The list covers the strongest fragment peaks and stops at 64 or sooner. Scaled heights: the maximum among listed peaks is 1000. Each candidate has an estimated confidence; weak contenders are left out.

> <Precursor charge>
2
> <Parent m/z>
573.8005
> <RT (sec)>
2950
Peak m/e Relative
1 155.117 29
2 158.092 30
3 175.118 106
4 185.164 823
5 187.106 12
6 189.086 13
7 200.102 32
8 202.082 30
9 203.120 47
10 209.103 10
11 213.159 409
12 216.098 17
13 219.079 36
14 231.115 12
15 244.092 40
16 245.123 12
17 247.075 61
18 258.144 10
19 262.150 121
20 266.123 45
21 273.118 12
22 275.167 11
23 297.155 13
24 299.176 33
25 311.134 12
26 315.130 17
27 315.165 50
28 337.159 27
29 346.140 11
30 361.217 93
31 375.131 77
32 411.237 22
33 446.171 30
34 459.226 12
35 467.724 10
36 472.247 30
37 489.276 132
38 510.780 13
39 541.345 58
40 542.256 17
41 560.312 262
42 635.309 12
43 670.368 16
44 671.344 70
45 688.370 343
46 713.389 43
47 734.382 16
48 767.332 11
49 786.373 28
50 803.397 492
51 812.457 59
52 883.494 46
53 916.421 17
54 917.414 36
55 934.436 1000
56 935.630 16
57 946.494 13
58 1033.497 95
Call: LVMDQAQVSR
ID confidence: near certain
PTMs: none
Precursor mass error: +0.1 ppm
Explained intensity: 89%
Backbone bonds with an ion: 9 of 9
Observed mass: 1145.586 Da
Stretches of unproven order: none
Fragment matches: y8 = 934.436 | a2 = 185.164 | y7 = 803.397 | b2 = 213.159 | y6 = 688.370 | y5 = 560.312 | y4 = 489.276 | y2 = 262.150 | y1 = 175.118 | y9 = 1033.497 | y3 = 361.217 | int(MDQ) = 375.131 | y6-NH3 = 671.344 | int(MD) = 247.075 | int(QVS) = 315.165 | int(VM-CO) = 203.120 | int(DQ) = 244.092 | y8-NH3 = 917.414 | int(MD-CO) = 219.079 | int(QA) = 200.102 | y4-NH3 = 472.247 | int(MDQA) = 446.171 | y1-NH3 = 158.092 | b7 = 786.373 | int(DQ-CO) = 216.098 | y8-H2O = 916.421 | int(DQA) = 315.130 | int(QVS-H2O) = 297.155 | int(VM) = 231.115 | int(VS) = 187.106 | b4 = 459.226 | y2-NH3 = 245.123 | int(VMD) = 346.140 | y8++ = 467.724

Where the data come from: Peptides were generated by digestion with trypsin. Which instrument? Q Exactive.